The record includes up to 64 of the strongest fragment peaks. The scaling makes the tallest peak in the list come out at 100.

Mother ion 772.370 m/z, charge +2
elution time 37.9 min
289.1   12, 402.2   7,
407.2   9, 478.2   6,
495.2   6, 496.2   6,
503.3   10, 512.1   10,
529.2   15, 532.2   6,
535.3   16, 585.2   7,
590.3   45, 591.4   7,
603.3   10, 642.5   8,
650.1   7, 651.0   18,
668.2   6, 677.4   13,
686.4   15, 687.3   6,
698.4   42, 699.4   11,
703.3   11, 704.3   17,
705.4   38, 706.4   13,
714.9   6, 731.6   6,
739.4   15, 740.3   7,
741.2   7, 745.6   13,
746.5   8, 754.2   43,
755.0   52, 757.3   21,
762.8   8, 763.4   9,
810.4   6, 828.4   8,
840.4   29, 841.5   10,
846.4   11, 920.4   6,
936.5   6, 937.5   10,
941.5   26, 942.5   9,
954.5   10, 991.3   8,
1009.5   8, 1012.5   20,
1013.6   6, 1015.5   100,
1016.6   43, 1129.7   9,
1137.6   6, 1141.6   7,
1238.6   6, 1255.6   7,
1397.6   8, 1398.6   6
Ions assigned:
1015.5: y10
590.3: y6
1016.6: y10 M+1
651.0: y13^2
529.2: b5
686.4: y7-NH3
289.1: y3
703.3: y7
954.5: b9
937.5: b9-NH3
503.3: y5
512.1: b5-NH3
763.4: precursor-H2O^2
1129.7: y11
402.2: y4
591.4: y6 M+1
1255.6: b12
687.3: y7-NH3 M+1
936.5: b9-H2O
1238.6: b12-NH3
714.9: y14^2
Candidate peptides:
  DQNGNPNTLSTIGGR (90%)
Mods: none; Calculated monoisotopic mass: 1542.7386 Da; Matched intensity: 39%; Backbone bonds with an ion: 9 of 14; Measured neutral mass: 1542.725 Da; Order not fixed by the main ion series: N3-G4, P6-T8, G13-R15

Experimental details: The proteins underwent trypsin digestion. Mass spectrometer: LTQ Orbitrap Velos. Fragmentation method: CID. Fragment m/z values are accurate only to about 0.5.